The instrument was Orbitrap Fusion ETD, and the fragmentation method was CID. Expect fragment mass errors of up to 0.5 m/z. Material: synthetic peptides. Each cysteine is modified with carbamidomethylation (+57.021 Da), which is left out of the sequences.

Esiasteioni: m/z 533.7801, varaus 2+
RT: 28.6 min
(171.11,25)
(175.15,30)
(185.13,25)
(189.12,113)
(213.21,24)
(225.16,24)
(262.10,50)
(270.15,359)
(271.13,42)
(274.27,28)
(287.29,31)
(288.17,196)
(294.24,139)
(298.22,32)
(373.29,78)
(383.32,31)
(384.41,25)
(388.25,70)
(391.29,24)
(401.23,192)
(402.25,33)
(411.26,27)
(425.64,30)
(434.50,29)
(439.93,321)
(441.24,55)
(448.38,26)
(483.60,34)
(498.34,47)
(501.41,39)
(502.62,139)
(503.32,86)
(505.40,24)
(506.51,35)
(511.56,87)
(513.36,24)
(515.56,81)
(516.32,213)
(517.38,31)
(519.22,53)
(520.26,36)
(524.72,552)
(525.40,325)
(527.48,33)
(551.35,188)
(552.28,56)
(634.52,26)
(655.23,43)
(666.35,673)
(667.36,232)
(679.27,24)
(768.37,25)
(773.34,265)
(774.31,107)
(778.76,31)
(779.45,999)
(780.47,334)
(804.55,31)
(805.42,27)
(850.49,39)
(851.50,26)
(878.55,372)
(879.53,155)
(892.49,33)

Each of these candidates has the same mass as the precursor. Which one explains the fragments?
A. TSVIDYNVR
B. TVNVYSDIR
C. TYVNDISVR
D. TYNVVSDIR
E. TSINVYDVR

A, namely TSVIDYNVR.

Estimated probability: 99%
Peak identities:
- 171.11: b2-18
- 175.15: y1
- 189.12: b2
- 270.15: b3-18
- 274.27: y2
- 288.17: b3
- 373.29: a4
- 383.32: b4-18
- 388.25: y3
- 401.23: b4
- 402.25: b4 isotope
- 439.93: y7^2+
- 498.34: b5-18
- 516.32: b5
- 517.38: b5 isotope
- 524.72: parent-18^2+
- 551.35: y4
- 552.28: y4 isotope
- 666.35: y5
- 667.36: y5 isotope
- 679.27: b6
- 779.45: y6
- 780.47: y6 isotope
- 878.55: y7
- 879.53: y7 isotope
- 892.49: b8